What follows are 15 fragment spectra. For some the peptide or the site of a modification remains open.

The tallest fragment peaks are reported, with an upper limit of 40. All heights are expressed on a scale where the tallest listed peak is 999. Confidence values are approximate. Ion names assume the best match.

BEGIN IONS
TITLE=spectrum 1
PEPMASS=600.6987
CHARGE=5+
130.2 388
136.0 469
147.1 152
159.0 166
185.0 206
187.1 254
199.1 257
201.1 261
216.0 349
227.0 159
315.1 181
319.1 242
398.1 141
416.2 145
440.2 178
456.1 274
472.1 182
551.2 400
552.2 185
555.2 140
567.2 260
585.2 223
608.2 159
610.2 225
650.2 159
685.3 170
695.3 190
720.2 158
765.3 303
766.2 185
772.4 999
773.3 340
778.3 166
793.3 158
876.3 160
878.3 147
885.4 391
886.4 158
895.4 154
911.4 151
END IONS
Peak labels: none made
Rank 1: unidentified

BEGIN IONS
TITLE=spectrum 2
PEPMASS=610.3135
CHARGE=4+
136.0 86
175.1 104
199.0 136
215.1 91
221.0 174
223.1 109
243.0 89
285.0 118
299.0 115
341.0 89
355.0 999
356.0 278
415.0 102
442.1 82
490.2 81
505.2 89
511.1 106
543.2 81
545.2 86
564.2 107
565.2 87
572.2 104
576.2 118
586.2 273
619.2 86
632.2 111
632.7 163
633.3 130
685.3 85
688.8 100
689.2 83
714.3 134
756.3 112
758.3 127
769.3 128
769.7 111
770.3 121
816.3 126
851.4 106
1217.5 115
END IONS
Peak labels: none made
Rank 1: no reliable match

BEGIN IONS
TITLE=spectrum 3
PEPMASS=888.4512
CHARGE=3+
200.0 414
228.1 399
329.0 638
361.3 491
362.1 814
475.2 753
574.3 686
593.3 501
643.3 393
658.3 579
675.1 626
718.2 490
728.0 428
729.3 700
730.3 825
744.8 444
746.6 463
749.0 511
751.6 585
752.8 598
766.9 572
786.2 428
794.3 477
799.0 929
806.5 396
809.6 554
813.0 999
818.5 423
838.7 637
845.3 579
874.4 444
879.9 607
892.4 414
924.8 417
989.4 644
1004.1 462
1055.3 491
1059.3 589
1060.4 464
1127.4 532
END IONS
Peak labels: none made
Rank 1: no peptide assigned

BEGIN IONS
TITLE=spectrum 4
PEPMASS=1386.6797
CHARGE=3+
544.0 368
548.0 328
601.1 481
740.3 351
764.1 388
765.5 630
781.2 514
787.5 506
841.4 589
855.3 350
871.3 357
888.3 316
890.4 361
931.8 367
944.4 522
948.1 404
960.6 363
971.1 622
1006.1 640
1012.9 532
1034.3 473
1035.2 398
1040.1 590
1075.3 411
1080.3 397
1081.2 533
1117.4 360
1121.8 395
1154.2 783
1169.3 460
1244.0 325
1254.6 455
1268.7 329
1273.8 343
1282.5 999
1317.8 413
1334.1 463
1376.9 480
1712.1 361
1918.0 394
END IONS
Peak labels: none made
Rank 1: none found

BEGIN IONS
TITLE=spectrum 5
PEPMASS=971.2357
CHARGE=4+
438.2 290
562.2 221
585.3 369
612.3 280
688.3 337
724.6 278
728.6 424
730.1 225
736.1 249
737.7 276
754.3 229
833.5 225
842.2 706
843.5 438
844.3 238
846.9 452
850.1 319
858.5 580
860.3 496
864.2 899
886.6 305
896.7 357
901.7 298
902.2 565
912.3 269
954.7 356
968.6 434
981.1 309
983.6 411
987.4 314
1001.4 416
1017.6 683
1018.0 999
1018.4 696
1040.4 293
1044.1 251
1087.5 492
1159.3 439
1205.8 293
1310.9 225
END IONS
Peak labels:
864.2	y15 2+
1018.0	y18 2+
1159.3	y21 2+
1040.4	b9-H2O
Rank 1: NQETELELTPIPSLPGQPPNEPTTTYTSELEAEKK
How sure: weak

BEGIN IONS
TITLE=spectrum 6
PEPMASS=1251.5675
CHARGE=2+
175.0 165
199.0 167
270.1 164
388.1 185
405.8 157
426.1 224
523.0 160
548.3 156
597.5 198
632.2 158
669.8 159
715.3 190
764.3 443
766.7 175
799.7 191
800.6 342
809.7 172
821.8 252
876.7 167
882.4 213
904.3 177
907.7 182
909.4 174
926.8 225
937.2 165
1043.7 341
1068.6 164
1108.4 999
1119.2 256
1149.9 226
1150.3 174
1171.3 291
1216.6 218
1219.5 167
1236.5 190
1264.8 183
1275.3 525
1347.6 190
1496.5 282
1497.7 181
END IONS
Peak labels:
175.0	y1
882.4	y7
1108.4	y9
1236.5	y10
1496.5	y12
1219.5	y10-NH3
1497.7	y12 isotope
Rank 1: GQSNLLYDDPYQPESMENVFR
How sure: moderate

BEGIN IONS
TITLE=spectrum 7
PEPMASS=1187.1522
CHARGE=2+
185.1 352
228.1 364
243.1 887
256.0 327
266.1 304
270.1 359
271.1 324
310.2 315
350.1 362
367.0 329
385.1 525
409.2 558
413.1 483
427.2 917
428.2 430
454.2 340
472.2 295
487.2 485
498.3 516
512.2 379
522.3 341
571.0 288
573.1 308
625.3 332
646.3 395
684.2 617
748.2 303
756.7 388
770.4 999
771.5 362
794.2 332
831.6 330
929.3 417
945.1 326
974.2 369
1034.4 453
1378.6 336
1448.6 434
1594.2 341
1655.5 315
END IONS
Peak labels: none made
Rank 1: unidentified

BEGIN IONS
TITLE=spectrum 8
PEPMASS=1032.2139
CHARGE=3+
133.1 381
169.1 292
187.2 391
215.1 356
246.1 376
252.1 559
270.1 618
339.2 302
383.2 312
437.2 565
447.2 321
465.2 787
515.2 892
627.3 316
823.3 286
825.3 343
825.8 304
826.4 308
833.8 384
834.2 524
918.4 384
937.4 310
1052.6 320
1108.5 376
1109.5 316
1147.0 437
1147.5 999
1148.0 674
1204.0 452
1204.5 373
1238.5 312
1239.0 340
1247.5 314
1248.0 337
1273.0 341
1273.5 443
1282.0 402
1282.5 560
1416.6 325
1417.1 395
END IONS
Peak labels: none made
Rank 1: no confident match

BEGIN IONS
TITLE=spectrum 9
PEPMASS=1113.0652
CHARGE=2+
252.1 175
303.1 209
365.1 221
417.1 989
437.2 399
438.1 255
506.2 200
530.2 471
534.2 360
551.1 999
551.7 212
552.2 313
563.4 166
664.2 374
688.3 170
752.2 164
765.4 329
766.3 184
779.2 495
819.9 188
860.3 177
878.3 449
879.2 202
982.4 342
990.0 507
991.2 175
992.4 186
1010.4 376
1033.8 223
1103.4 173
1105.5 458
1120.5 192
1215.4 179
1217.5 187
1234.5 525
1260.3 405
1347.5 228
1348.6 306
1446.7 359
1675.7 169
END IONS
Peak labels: none made
Rank 1: unidentified

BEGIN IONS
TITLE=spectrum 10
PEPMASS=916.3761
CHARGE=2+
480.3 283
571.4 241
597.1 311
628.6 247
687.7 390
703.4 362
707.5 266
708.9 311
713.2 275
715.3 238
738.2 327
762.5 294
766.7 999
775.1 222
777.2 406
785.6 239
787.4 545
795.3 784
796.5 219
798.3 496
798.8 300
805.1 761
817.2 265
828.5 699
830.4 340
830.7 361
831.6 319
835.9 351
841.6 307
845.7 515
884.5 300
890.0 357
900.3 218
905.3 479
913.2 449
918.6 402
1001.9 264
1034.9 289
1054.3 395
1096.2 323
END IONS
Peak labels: none made
Rank 1: unknown

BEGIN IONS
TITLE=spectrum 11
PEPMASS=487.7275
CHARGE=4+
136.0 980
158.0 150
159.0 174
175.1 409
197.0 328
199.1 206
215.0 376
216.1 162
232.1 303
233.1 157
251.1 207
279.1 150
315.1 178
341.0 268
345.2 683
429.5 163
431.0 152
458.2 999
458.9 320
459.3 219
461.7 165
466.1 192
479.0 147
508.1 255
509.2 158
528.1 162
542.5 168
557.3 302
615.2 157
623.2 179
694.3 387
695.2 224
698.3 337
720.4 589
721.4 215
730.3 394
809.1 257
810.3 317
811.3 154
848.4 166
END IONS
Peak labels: none made
Rank 1: no confident match

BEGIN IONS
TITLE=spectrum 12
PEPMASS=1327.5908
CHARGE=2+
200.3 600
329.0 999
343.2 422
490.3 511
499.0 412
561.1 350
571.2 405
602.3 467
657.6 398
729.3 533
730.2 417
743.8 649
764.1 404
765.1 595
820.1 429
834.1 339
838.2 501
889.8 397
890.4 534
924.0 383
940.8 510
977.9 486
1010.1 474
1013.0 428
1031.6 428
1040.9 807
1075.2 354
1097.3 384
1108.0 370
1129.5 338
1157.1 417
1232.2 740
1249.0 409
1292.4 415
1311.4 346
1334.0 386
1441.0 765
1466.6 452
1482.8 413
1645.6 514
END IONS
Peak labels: none made
Rank 1: unidentified

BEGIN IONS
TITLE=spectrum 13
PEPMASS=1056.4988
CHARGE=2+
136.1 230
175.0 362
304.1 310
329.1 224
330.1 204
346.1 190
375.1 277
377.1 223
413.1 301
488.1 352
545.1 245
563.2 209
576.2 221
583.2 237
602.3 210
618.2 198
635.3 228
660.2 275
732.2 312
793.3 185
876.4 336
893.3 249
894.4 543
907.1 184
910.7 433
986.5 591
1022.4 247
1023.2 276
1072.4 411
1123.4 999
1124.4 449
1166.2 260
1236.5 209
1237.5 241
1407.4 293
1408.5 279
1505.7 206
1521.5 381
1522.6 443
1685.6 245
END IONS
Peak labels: none made
Rank 1: no peptide assigned

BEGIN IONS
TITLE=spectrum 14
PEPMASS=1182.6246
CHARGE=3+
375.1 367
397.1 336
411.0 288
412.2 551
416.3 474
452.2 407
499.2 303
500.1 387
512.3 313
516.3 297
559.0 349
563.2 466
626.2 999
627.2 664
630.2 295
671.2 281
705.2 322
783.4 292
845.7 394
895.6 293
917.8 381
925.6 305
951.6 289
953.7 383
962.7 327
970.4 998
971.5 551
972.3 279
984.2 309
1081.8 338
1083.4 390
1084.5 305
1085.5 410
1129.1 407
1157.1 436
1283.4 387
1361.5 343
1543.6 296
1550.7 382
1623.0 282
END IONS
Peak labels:
416.3	y4
626.2	y6
970.4	y9
1083.4	y10
516.3	b5
783.4	b8-H2O
971.5	y9 isotope
1084.5	y10 isotope
Rank 1: STDVITLAPTLIANM[Oxidation]PAQDFAYLINTEPIAGIR
How sure: weak

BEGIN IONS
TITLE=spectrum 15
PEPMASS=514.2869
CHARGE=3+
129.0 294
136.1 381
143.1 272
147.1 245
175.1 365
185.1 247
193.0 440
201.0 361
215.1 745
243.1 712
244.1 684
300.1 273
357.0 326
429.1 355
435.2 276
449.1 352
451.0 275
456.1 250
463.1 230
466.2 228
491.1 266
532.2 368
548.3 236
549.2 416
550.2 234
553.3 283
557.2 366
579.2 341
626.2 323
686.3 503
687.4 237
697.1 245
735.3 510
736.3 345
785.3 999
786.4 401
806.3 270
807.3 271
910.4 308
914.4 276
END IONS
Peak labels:
147.1	y1
243.1	b2
429.1	b3
129.0	y1-H2O
215.1	a2
557.2	b5 or y11 2+
Rank 1: EIWGATPVKINQGK
How sure: weak

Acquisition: Organism of origin: Trichodesmium erythraeum IMS101. Conditions of this sample: strain: IMS101. Peptides were produced with trypsin as the protease. Instrument for these spectra: Orbitrap Fusion. Fragment masses are of low resolution, good to about 0.5 m/z.